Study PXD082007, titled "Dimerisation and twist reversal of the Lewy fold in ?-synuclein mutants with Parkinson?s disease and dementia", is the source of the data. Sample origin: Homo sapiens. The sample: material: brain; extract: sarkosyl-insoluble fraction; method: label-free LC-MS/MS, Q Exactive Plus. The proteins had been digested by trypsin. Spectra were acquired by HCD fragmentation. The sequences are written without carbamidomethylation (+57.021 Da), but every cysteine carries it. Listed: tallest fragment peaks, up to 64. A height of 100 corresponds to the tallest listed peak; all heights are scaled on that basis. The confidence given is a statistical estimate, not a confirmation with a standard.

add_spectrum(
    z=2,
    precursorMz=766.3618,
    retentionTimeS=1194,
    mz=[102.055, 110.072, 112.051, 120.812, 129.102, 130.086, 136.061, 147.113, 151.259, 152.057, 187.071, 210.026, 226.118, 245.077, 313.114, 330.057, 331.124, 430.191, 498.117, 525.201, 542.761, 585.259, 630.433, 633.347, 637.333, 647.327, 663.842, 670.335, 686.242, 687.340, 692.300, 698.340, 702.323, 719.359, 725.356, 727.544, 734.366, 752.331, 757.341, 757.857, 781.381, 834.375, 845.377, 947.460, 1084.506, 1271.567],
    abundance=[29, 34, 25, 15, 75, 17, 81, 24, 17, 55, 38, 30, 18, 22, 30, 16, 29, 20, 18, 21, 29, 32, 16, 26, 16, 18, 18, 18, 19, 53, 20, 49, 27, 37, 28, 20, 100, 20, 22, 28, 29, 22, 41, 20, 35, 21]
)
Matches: {"SSSSVHLM(+15.99)PQSNNK": "probable, 90%"}
Formula: C61H102N20O24S
Precursor error: -0.4 ppm
Share of listed intensity explained: 40%
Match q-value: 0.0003
Taxon: Homo sapiens
Residues the ladder does not order: S1-V5, P9-N12
Assignments: 110.072 [imm(H)], 129.102 [y1-H2O], 130.086 [y1-NH3], 147.113 [y1], 331.124 [b4-H2O], 430.191 [b5-H2O], 542.761 [y9(2+)], 585.259 [b6], 687.340 [y6], 698.340 [b7], 757.857 [prec-NH3(2+)], 781.381 [b8-CH4SO], 834.375 [y7], 845.377 [b8], 947.460 [y8], 1084.506 [y9], 1271.567 [b12]